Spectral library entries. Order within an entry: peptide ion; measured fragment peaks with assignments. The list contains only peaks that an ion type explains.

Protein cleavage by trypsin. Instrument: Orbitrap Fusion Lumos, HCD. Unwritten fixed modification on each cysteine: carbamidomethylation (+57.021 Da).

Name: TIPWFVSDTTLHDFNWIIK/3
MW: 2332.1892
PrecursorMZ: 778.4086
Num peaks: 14
120.081 18 Imm-F
147.114 8 y1
159.093 9 Imm-W
187.145 48 y3++
260.196 15 y2
431.208 11 internal-PWF
694.376 11 y11++
707.033 100 y17+++
795.398 10 y13++
844.938 25 y14++
918.472 96 y15++
1011.516 15 y16++
1060.038 51 y17++
1072.552 14 y8
Confidence: 99%

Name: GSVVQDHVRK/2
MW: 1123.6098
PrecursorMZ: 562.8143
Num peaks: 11
129.102 34 y1-H2O
147.113 34 y1
226.119 69 b3-H2O
441.254 73 y7++
490.786 48 y8++
539.343 57 y4
553.811 68 prec-H2O++
554.305 35 prec-NH3++
654.364 53 y5
782.431 100 y6
881.501 49 y7
Confidence: 99%

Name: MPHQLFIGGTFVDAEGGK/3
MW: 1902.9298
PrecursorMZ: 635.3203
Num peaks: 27
120.081 52 Imm-F
129.102 11 y1-H2O
147.112 13 y1
216.098 10 internal-GGT
261.158 25 y3
390.200 11 y4
461.238 27 y5
481.735 12 y10-H2O++
510.246 13 y11-H2O++
526.277 13 internal-HQLF
576.264 92 y6
607.294 16 b5
623.334 19 internal-PHQLF
675.334 100 y7
754.376 71 b6
822.400 67 y8
867.462 18 b7
923.457 19 y9
924.466 22 b8
980.478 20 y10
981.484 26 b9
1019.482 41 y11-H2O
1037.493 73 y11
1064.545 20 b10-H2O
1082.562 17 b10
1132.563 12 y12-H2O
1150.578 9 y12
Confidence: 99%

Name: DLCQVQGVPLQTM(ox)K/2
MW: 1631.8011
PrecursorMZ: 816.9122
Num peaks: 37
133.044 12 Imm-C(cam)
147.113 3 y1
201.124 8 a2
228.135 2 internal-QV
229.119 6 b2
289.098 25 internal-CQ
294.149 4 y2
388.167 7 internal-CQV
389.151 16 b3
395.198 11 y3
505.248 3 y4-H2O
516.226 3 internal-CQVQ
517.210 17 b4
523.255 6 y4
588.286 5 a5
599.251 5 b5-NH3
613.834 2 y11-H2O++
616.279 20 b5
669.395 26 y6-CH4SO
715.386 5 y6-H2O
716.374 3 y6-NH3
733.395 100 y6
744.338 3 b6
784.335 4 b7-NH3
801.363 9 b7
832.462 6 y7
872.430 3 a8
883.410 5 b8-NH3
889.485 33 y8
900.425 11 b8
953.551 8 y9-CH4SO
1000.519 20 y9-NH3
1017.544 28 y9
1052.613 6 y10-CH4SO
1116.616 19 y10
1227.640 4 y11-NH3
1244.676 5 y11
Confidence: 99%

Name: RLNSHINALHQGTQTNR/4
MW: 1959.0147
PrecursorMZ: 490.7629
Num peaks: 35
110.072 67 Imm-H
175.120 10 y1
299.172 13 internal-INA
304.667 50 b5++
361.211 10 b6++
386.216 23 b10+++
390.209 23 y3
393.698 40 y7-H2O++
402.704 11 y7++
418.232 34 b7++
428.902 28 b11+++
443.276 9 a4
447.912 25 b12+++
453.751 87 b8++
471.234 22 y8++
471.262 28 b4
486.262 65 prec-H2O++++
486.509 97 prec-NH3++++
486.757 72 prec-NH3++++ M+1
510.293 26 b9++
518.268 25 y4
527.778 10 y9++
578.819 27 b10++
608.332 63 b5
611.804 25 y11-NH3++
619.317 30 y5
620.316 74 y11++
668.346 17 y12-NH3++
676.340 100 y6
676.861 30 y12++
787.384 14 y7-NH3
804.402 49 y7
941.465 25 y8
991.586 10 a9
1019.575 47 b9
Confidence: 99%